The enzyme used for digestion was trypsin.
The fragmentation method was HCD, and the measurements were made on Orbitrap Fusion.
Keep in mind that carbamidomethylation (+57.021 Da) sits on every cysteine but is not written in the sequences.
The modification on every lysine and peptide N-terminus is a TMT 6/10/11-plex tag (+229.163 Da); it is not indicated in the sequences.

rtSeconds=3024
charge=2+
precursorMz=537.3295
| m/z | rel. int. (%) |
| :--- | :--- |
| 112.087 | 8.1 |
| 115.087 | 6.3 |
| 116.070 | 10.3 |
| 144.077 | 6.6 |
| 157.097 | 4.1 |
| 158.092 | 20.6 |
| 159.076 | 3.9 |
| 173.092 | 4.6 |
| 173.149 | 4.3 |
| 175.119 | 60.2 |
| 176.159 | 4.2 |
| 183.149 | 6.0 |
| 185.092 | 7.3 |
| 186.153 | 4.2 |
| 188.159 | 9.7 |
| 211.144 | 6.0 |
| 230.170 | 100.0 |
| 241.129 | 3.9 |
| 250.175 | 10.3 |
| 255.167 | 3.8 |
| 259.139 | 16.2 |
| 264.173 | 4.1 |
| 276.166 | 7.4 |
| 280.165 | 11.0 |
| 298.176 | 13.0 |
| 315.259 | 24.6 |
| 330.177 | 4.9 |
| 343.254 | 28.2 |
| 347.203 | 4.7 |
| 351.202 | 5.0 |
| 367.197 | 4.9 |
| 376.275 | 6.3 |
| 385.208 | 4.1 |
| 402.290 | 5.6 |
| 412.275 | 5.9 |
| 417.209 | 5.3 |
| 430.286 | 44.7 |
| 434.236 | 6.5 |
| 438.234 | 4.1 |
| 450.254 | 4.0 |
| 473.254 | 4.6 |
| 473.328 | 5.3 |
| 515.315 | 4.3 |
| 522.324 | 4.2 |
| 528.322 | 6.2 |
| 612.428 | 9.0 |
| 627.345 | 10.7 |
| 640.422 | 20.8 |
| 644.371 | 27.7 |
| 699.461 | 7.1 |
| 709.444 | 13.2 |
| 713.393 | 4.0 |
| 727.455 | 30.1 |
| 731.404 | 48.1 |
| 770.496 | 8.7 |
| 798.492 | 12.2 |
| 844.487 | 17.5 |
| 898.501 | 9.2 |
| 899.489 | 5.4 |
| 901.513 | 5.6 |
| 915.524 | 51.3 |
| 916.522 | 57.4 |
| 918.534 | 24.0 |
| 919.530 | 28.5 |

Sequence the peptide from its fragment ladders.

In neutral form, the 2+ precursor at m/z 537.3295 has a mass of 1072.644 Da.

y series read C-terminus first; origin at water plus a proton (19.018):
y1 175.119: +156.101 = R
y2 276.166: +101.047 = T
y3 347.203: +71.037 = A
y4 434.236: +87.033 = S
y6 644.371: +210.135 = a gap (could be L/I + P, in either order)
y7 731.404: +87.033 = S
Step from the last y ion to MH+: 342.25 = L/I with the terminal +229.16

b ions, from the N-terminus, starting at a proton (1.007):
b1 343.254: +342.247 = L/I with the terminal +229.16
b2 430.286: +87.032 = S
b4 640.422: +210.136 = a gap (could be L/I + P, in either order)
b5 727.455: +87.033 = S
b6 798.492: +71.037 = A
Gap from the last b ion to MH+ - H2O: 257.15 = a gap (could be R + T, in either order)

From these steps alone: LS[210.136 Da]SATR. Leu and Ile weigh the same, so both are written L.

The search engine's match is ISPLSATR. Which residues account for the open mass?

- PL: calculated 210.137, observed 210.136
Whole peptide: calculated 1072.644 Da, measured 1072.644.

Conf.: 99%
Fragment annotation: 230.170 tag ion | 175.119 y_1 | 731.404 y_7 | 430.286 b_2 | 727.455 b_5 | 343.254 b_1 | 644.371 y_6 | 315.259 a_1 | 640.422 b_4 | 158.092 y_1-NH3 | 259.139 y_2-NH3 | 709.444 b_5-H2O | 298.176 int SPL | 798.492 b_6 | 280.165 int SPL-H2O | 627.345 y_6-NH3 | 612.428 a_4 | 770.496 a_6 | 112.087 imm R-NH3 | 276.166 y_2 | 185.092 int SP | 699.461 a_5 | 434.236 y_4 | 528.322 precursor-H2O++ | 211.144 int PL | 183.149 int PL-CO | 412.275 b_2-H2O | 402.290 a_2 | 417.209 y_4-NH3 | 330.177 y_3-NH3 | 347.203 y_3 | 173.092 int AT | 385.208 int SPLS | 157.097 int SP-CO | 713.393 y_7-H2O | 159.076 int SA